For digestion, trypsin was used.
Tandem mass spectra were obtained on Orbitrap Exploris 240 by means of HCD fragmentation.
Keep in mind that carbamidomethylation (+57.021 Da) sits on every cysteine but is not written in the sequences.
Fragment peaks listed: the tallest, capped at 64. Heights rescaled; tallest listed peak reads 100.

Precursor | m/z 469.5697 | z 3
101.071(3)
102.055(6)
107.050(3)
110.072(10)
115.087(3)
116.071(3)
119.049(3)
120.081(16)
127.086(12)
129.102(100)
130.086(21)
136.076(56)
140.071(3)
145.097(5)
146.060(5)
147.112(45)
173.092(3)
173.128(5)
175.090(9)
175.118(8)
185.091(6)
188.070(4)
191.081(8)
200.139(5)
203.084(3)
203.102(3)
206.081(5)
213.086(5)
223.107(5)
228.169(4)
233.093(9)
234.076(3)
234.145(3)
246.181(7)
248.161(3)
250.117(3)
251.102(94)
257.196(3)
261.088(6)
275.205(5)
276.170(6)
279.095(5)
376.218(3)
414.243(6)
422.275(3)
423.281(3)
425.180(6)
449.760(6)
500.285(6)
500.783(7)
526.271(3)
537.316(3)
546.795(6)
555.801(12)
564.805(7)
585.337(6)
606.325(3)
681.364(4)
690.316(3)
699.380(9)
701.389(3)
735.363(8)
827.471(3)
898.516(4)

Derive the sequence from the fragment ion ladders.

The precursor ion (m/z 469.5697, charge 3+) has a neutral mass of 1405.687 Da.

Series: y; read from: C-terminus; start: water plus a proton (19.018):
y1 147.112: +128.094 = K
y2 275.205: +128.093 = K
y3 422.275: +147.070 = F
y4 585.337: +163.062 = Y
y5 699.380: +114.043 = N
y6 827.471: +128.091 = K
y7 898.516: +71.045 = A
Between the last y ion and the whole peptide (MH+): 508.18 = a stretch that the mass alone does not identify

What the steps support is [508.18 Da]AKNYFKK; they leave the rest open.

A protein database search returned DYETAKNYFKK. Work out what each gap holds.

Gap 508.18 -> DYET (508.181)
The peptide's calculated mass is 1405.688 Da.

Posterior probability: 0.99
Fragment assignments: 129.102 (y1-H2O); 251.102 (a2); 136.076 (Y immonium); 147.112 (y1); 130.086 (y1-NH3); 120.081 (F immonium); 555.801 (y9-H2O^2); 699.380 (y5); 564.805 (y9^2); 102.055 (E immonium); 276.170 (int(FK)); 261.088 (b2-H2O); 585.337 (y4); 425.180 (int(NYF)); 500.285 (y8^2); 414.243 (y6^2); 449.760 (y7^2); 279.095 (b2); 275.205 (y2); 200.139 (int(AK)); 145.097 (int(TA-CO)); 898.516 (y7); 827.471 (y6); 173.092 (int(TA)); 257.196 (y2-H2O); 690.316 (b6-H2O); 422.275 (y3)